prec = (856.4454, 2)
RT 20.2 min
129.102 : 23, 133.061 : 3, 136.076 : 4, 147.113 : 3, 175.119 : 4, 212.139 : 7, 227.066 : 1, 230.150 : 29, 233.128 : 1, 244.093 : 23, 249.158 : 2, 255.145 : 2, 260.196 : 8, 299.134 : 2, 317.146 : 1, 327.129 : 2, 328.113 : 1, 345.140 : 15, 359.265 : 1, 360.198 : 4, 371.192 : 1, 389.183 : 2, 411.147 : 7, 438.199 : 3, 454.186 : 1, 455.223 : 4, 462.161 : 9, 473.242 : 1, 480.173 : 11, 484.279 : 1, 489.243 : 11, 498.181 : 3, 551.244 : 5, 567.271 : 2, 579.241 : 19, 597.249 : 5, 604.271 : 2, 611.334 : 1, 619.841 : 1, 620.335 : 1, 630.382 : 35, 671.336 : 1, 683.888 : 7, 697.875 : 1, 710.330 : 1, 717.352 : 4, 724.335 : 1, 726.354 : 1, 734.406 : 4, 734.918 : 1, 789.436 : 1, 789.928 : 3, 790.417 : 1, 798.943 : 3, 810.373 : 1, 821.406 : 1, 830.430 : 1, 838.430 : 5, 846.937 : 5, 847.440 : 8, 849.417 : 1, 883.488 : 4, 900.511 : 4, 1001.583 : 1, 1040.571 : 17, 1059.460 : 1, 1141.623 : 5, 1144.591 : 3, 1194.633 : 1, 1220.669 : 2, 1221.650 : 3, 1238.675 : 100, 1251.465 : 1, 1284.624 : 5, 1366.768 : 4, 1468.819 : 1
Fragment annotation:
* 175.119 = y1 +R
* 360.198 = y3 +QG
* 489.243 = y4 +E
* 604.271 = y5 +D
* 717.352 = y6 +L
* 830.430 = y7 +I
* 1040.571 = y9 +PL
* 1141.623 = y10 +T
* 1238.675 = y11 +P
* 619.841 = y11^2
* 1366.768 = y12 +K
* 683.888 = y12^2
* 734.406 = y13^2 +T
* 244.093 = b2 +DQ
* 345.140 = b3 +T
* 671.336 = b6 +KPT
* 1220.669 = y11-H2O
* 1221.650 = y11-NH3
* 789.436 = y14-H2O^2
* 789.928 = y14-NH3^2
* 227.066 = b2-NH3
* 327.129 = b3-H2O
* 328.113 = b3-NH3
* 455.223 = b4-H2O
* 317.146 = a3
* 847.440 = prec-NH3^2
* 212.139 = TK-H2O internal
* 230.150 = TK internal
Candidate: DQTKPTPLILDEQGR with an M+1 precursor (fairly high, 90%)
Molecular formula: C73H123N21O26
Calculated mass: 1709.8948 Da
Share of listed intensity explained: 57%
Source protein: U4/U6 small nuclear ribonucleoprotein Prp3 (PRPF3, O43395)
Residues whose order the peaks leave open: D1-Q2, P7-L8, Q13-G14

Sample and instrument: The sample under study is from Homo sapiens. Fragmentation method: HCD.